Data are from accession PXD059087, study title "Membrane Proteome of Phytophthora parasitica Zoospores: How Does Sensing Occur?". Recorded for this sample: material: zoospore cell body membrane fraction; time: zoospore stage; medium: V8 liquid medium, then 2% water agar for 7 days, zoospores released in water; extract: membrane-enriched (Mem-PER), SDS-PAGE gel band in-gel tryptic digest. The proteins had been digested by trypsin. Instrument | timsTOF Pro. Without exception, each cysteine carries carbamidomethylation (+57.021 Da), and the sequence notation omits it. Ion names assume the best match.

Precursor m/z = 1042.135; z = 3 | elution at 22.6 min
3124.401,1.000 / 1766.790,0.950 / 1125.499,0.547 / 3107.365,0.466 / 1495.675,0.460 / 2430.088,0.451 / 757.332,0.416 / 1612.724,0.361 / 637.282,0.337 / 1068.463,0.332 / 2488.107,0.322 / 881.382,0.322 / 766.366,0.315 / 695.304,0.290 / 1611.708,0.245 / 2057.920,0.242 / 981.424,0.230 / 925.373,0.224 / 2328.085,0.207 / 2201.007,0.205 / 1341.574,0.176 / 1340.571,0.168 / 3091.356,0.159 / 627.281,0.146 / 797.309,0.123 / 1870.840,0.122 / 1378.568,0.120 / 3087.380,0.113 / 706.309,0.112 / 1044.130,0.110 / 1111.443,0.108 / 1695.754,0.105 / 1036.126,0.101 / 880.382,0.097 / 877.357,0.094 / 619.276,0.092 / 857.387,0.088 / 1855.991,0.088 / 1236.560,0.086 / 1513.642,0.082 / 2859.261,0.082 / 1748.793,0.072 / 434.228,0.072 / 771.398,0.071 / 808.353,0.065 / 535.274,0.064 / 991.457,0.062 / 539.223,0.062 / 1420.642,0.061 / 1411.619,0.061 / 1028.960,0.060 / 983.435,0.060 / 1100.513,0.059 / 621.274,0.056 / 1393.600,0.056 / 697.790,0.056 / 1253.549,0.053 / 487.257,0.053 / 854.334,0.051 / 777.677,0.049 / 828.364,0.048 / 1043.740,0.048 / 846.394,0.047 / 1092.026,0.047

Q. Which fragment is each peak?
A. 434.228 [y4], 535.274 [y5], 695.304 [y6], 880.382 [y8], 981.424 [y9], 1068.463 [y10], 1125.499 [y11], 1253.549 [y12], 627.281 [y12^2], 1340.571 [y13], 1411.619 [y14], 706.309 [y14^2], 1611.708 [y16], 1100.513 [y22^2], 2328.085 [y24], 2488.107 [y25], 637.282 [b6], 797.309 [b7], 854.334 [b8], 925.373 [b9], 1111.443 [b11], 1513.642 [b15], 1612.724 [b16], 2430.088 [b25], 1393.600 [y14-H2O], 697.790 [y14-NH3^2], 619.276 [b6-H2O], 1695.754 [b17-H2O], 1766.790 [b18-H2O], 2859.261 [b29-H2O], 1036.126 [prec-H2O^3], 1341.574 [y13+i]

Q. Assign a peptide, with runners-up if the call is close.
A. TYSDAVCGAGETTTVVTASQGSTNACTADTK
Certainty: confident

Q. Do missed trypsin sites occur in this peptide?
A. Zero missed sites.